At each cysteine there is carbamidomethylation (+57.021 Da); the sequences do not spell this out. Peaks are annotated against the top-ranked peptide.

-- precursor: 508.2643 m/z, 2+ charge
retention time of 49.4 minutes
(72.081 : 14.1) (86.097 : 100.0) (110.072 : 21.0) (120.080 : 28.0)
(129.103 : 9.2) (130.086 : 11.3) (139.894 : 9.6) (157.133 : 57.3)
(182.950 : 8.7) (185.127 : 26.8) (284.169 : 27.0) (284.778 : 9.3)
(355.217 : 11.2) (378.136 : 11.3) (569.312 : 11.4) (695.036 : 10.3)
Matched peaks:
86.097: immonium L/I
157.133: a_2
120.080: immonium F
284.169: y_2
185.127: b_2
110.072: immonium H
72.081: immonium V
569.312: y_5
130.086: y_1-NH3
129.103: y_1-H2O
Possible peptides:
- IAFDDVAHK (0.90)
PTMs: none
Formula: C46H70N12O14
Monoisotopic mass: 1014.5134 Da
Error: +0.6 ppm
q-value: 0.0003
Protein: Homoserine dehydrogenase (hom, A0A0H2ZNU7)
Residues: 219-227
Organism: Streptococcus pneumoniae
Observed mass: 1014.514 Da

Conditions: The study covers Streptococcus pneumoniae TIGR4 and Streptococcus pneumoniae D39. The sample was digested using trypsin. Acquired on Q Exactive HF.